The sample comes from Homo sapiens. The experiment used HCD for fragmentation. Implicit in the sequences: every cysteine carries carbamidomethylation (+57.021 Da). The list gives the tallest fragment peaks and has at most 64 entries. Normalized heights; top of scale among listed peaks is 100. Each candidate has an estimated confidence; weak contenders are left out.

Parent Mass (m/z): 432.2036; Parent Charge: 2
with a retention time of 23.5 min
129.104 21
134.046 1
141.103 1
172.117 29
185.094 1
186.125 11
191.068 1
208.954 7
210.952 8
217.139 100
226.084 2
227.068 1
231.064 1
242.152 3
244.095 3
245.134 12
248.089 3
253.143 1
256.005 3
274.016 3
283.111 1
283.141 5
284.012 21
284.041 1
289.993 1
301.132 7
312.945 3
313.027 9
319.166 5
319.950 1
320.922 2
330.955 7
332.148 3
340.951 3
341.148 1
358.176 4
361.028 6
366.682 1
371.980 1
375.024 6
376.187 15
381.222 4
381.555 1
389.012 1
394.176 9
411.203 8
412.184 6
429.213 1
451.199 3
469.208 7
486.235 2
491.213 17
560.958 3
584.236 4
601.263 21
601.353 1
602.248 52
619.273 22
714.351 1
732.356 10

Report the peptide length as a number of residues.
Length: 8 residues.

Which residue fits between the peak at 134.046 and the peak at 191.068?
For a gap of 57.022, the match is glycine (G), with residue mass 57.021.

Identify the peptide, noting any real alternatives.
MIQDGKGD
Estimated confidence: high

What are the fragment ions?
217.14 -> a2; 602.25 -> y6-NH3; 619.27 -> y6; 601.26 -> y6-H2O; 491.21 -> y5; 376.19 -> y4; 245.13 -> b2; 186.13 -> internal-GK; 732.36 -> y7; 301.13 -> y6-H2O++; 319.17 -> y3; 358.18 -> y4-H2O; 242.15 -> internal-IQ; 244.10 -> internal-QD; 191.07 -> y2; 429.21 -> internal-QDGK; 134.05 -> y1; 366.68 -> y7++; 714.35 -> y7-H2O